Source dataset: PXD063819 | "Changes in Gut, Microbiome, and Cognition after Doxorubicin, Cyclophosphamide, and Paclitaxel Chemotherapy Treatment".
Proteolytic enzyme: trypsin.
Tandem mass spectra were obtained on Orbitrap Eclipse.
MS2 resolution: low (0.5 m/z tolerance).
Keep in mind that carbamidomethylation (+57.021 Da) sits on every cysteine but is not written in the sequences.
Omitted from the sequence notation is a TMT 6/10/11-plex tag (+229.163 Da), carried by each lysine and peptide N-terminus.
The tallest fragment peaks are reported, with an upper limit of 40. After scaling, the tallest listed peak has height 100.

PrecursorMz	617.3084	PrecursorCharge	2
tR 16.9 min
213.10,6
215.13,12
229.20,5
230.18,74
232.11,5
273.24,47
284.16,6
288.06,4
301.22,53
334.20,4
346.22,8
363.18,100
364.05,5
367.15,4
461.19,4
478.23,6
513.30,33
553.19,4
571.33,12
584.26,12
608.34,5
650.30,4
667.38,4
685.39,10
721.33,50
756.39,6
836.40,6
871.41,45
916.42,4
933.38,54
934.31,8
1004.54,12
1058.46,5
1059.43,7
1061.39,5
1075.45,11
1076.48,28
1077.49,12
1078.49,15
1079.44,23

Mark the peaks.
* 215.13 = y2-NH3
* 232.11 = y2
* 273.24 = a1
* 301.22 = b1
* 346.22 = y3-NH3
* 363.18 = y3
* 364.05 = y3 isotope
* 461.19 = y4-NH3
* 478.23 = y4
* 513.30 = b3
* 584.26 = b4
* 608.34 = p-H2O++
* 650.30 = y6
* 667.38 = b5-H2O
* 685.39 = b5
* 721.33 = y7
* 756.39 = b6
* 836.40 = y8
* 871.41 = b7
* 916.42 = y9-NH3
* 933.38 = y9
* 934.31 = y9 isotope
* 1059.43 = b9

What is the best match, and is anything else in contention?
APDATADMGR (confidence 99%)

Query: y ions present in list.
y2, y3, y4, y6, y7, y8 and y9.

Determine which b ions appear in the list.
b1, b3, b4, b5, b6, b7 and b9.

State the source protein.
Alpha-mannosidase 2C1 (Man2c1, Q91W89), residues 891 to 900.